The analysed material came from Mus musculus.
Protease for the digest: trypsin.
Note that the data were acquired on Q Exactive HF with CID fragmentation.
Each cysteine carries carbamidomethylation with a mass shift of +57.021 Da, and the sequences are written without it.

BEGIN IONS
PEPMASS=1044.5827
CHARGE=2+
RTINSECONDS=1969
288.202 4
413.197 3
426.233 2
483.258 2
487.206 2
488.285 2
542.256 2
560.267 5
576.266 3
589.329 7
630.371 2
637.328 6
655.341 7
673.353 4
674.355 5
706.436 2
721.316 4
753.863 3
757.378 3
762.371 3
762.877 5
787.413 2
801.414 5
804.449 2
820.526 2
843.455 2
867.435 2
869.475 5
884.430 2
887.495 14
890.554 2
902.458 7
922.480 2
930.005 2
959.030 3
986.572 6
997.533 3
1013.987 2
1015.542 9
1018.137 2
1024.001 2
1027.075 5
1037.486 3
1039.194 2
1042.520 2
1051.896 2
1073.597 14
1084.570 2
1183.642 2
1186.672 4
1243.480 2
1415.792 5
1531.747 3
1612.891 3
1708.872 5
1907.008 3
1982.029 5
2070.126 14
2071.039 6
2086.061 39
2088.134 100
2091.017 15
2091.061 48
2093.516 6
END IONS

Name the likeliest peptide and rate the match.
1. TAGTQTIQTISVGLQTEALR (prob. 99%)

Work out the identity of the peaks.
y2 288.202, y4 488.285, y5 589.329, y8 887.495, y9 986.572, y10 1073.597, y11 1186.672, y13 1415.792, y17^2 930.005, b6 560.267, b7 673.353, b8 801.414, b9 902.458, b10 1015.542, y8-H2O 869.475, y15-NH3 1612.891, b6-H2O 542.256, b7-H2O 655.341, b9-H2O 884.430, b10-H2O 997.533, b11-H2O 1084.570, b12-H2O 1183.642, prec 2088.134

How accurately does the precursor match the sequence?
From the calculated m/z, 1044.5684, an error of +13.7 ppm follows.

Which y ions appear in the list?
y2, y4, y5, y8, y9, y10, y11, y13 and y17.

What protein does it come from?
Microtubule cross-linking factor 1 (Mtcl1, Q3UHU5), residues 1629 to 1648.